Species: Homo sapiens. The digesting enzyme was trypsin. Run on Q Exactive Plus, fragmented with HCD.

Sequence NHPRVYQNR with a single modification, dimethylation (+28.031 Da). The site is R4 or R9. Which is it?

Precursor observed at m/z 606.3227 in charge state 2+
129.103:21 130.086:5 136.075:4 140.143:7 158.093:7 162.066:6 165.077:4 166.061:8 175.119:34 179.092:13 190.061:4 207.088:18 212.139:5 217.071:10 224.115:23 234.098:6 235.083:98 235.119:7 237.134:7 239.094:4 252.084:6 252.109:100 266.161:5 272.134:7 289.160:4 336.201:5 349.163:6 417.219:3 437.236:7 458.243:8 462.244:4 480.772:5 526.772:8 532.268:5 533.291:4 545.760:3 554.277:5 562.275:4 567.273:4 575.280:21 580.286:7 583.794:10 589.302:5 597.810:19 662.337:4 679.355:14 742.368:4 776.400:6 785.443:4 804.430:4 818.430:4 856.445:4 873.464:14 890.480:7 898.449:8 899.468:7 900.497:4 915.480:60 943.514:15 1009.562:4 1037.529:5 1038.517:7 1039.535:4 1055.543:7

The site is R4, that is, NHPR(me2)VYQNR. The fragment evidence, y1+ at 175.119, y4+ at 580.286 and y5+ at 679.355, agrees with R4 but not with R9.

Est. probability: 0.85
Peak labels:
175.119 → y1+
289.160 → y2+
417.219 → y3+
580.286 → y4+
679.355 → y5+
480.772 → y7++
252.109 → b2+
349.163 → b3+
533.291 → b4+
462.244 → b7++
1037.529 → b8+
158.093 → y1-NH3+
272.134 → y2-NH3+
562.275 → y4-H2O+
662.337 → y5-NH3+
943.514 → y7-NH3+
234.098 → b2-H2O+
235.083 → b2-NH3+
224.115 → a2+
597.810 → precursor-NH3++
235.119 → internal-HP
136.075 → imm(Y)